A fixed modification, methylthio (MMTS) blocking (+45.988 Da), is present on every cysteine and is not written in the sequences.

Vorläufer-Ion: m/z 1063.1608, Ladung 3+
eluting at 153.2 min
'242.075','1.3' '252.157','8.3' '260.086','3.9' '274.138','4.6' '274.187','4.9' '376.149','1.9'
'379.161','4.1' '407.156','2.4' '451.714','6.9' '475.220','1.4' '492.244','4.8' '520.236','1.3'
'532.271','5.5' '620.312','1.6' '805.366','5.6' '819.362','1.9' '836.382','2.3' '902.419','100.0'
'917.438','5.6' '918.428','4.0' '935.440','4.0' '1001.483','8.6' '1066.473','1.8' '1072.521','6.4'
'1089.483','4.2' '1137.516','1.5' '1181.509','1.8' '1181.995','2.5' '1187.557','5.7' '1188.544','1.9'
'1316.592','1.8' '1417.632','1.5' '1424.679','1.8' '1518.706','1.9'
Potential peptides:
#1 GSDFITNTVDPYIVM(ox)TTEDAVPGTDEEVR (prob. 99%)
Modified residues: oxidation on M15; Chemical formula: C136H211N33O53S; Theoretical neutral mass: 3186.4551 Da; Mass error: +1.7 ppm; Cleavages seen: 15 of 28; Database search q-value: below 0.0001; Protein match: Tricalbin-3 (TCB3, Q03640); Residues: 505-533; Taxon: Saccharomyces cerevisiae; Order taken from the database: G1-D3, T6-T8, D10-M15, G23-D25, V28-R29
Fragment matches:
242.075,b3-H2O
260.086,b3
274.187,y2
376.149,internal DPY
379.161,a4
407.156,b4
451.714,y8^2+
475.220,internal VDPY
492.244,y9-H2O^2+
520.236,b5
532.271,y4
620.312,internal PYIVM(ox)
805.366,y7
819.362,b8-NH3
836.382,b8
902.419,y8
917.438,b9-H2O
918.428,b9-NH3
935.440,b9
1001.483,y9
1072.521,y10
1187.557,y11
1316.592,y12
1417.632,y13
1518.706,y14

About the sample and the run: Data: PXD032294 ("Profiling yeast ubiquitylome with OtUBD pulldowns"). Sample from Saccharomyces cerevisiae. Conditions of this sample: material: whole cell lysate, affinity pulldown eluate; medium: YPD; time: mid-exponential phase. Digestion protease: trypsin. Mass spectrometer used: Q Exactive.